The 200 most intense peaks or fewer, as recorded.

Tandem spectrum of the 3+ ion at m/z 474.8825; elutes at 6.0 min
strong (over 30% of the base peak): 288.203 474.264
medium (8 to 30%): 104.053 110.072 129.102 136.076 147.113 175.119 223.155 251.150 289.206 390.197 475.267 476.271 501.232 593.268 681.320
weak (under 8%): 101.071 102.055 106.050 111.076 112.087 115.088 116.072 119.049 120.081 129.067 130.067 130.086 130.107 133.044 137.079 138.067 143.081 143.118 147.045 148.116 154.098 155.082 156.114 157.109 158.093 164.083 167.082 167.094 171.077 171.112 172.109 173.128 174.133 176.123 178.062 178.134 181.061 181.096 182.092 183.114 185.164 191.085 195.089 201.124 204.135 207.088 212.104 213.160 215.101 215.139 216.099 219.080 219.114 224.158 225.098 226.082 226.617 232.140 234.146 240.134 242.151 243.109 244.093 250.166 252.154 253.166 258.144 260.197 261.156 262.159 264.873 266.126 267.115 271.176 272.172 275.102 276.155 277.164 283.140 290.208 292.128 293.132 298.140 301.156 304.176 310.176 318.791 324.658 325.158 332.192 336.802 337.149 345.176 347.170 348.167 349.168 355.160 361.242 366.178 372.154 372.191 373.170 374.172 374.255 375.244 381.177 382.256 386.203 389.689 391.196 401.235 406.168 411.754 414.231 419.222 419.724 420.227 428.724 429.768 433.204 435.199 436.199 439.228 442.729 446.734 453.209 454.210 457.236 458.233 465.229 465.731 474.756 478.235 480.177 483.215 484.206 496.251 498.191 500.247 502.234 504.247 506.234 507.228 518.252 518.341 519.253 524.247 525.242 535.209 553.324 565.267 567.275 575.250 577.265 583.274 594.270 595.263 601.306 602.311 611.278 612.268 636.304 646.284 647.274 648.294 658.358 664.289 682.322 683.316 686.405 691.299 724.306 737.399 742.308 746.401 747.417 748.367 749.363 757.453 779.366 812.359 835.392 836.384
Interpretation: HIDSASMYQNEK
Estimated probability: 0.99
Close rivals: none close
PTMs: none; Elemental formula: C59H91N17O22S; Matched intensity: 41%; Bonds covered: 10 of 11; Source protein: Estradiol 17 beta-dehydrogenase 5 (Akr1c6, P70694); Residues: 48-59; Species: Mus musculus
Fragment annotation: 101.071: Imm-Q; 102.055: Imm-E; 104.053: Imm-M; 110.072: Imm-H; 111.076: Imm-H 13C; 129.102: y1-H2O; 130.067: y2-NH3(2+); 130.086: y1-NH3; 130.107: y1-H2O 13C; 136.076: Imm-Y; 137.079: Imm-Y 13C; 147.113: y1; 148.116: y1 13C; 191.085: SM-CO internal; 216.099: NE-CO internal; 219.080: SM internal; 223.155: a2; 224.158: a2 13C; 226.082: NE-H2O internal; 243.109: QN internal; 244.093: NE internal; 251.150: b2; 252.154: b2 13C; 258.144: y2-H2O; 276.155: y2; 292.128: YQ internal; 293.132: YQ internal 13C; 348.167: b3-H2O; 349.168: b3-H2O 13C; 366.178: b3; 372.154: QNE internal; 372.191: y3-H2O; 373.170: y3-NH3; 374.172: y3-NH3 13C; 390.197: y3; 435.199: b4-H2O; 436.199: b4-H2O 13C; 453.209: b4; 454.210: b4 13C; 496.251: a5; 500.247: y4-H2O; 501.232: y4-NH3; 502.234: y4-NH3 13C; 506.234: b5-H2O; 518.252: y4; 519.253: y4 13C; 524.247: b5; 593.268: b6-H2O; 594.270: b6-H2O 13C; 611.278: b6; 664.289: y5-NH3; 681.320: y5; 682.322: y5 13C; 724.306: b7-H2O; 812.359: y6

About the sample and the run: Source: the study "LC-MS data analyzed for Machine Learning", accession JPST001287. The sample was sourced from Mus musculus. Recorded for this sample: strain: C57BL/6; material: liver; health: healthy adult male; extract: tryptic and Lys-C peptides. The proteins were cleaved with trypsin. The instrument used was Q Exactive.